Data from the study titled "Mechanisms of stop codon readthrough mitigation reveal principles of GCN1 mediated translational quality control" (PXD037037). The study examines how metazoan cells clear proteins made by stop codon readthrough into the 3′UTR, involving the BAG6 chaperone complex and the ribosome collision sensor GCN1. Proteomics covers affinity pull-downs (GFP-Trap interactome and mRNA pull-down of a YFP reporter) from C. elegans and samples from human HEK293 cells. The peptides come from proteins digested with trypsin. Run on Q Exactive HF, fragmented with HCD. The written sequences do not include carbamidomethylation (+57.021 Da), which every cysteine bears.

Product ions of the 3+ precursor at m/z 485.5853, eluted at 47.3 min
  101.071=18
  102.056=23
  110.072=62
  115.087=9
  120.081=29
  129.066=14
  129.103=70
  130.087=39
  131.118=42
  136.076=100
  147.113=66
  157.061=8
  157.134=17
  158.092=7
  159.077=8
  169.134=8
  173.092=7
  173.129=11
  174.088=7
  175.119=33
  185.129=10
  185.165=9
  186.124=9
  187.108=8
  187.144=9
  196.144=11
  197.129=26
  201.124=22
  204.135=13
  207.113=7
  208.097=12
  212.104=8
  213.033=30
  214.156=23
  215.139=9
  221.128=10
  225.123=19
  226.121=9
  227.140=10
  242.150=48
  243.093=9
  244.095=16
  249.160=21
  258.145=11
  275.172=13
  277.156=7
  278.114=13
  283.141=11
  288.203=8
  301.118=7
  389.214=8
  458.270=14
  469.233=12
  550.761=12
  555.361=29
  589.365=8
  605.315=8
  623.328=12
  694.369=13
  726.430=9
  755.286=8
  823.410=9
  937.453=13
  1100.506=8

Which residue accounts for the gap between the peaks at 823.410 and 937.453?
Gap of 114.043 observed, consistent with residue mass 114.043 for asparagine (N).

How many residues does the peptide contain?
The peptide has 13 residues.

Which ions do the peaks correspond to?
m/z 101.071: imm. Q
m/z 102.056: imm. E
m/z 110.072: imm. H
m/z 129.066: int(AG)
m/z 129.103: y1-H2O
m/z 130.087: y1-NH3
m/z 136.076: imm. Y
m/z 147.113: y1
m/z 186.124: y2-H2O
m/z 187.108: y2-NH3
m/z 204.135: y2
m/z 212.104: int(PN)
m/z 214.156: a2
m/z 225.123: b2-NH3
m/z 242.150: b2
m/z 244.095: int(NE)
m/z 249.160: int(IY-CO)
m/z 258.145: y3-NH3
m/z 275.172: y3
m/z 277.156: int(IY)
m/z 278.114: int(YN)
m/z 283.141: int(PNA)
m/z 389.214: y4
m/z 469.233: y9(2+)
m/z 550.761: y10(2+)
m/z 623.328: y6
m/z 694.369: y7
m/z 823.410: y8
m/z 937.453: y9
m/z 1100.506: y10

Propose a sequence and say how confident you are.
{"IQIYNEAHPNAGK": "99%"}

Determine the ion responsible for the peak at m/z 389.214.
The peak at m/z 389.214 is y4: the last 4 residues (NAGK), charge 1+.

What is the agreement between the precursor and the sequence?
Calculation gives m/z 485.5844, hence an error of +1.8 ppm.

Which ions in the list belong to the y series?
y1, y2, y3, y4, y6, y7, y8, y9 and y10.

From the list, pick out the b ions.
b2.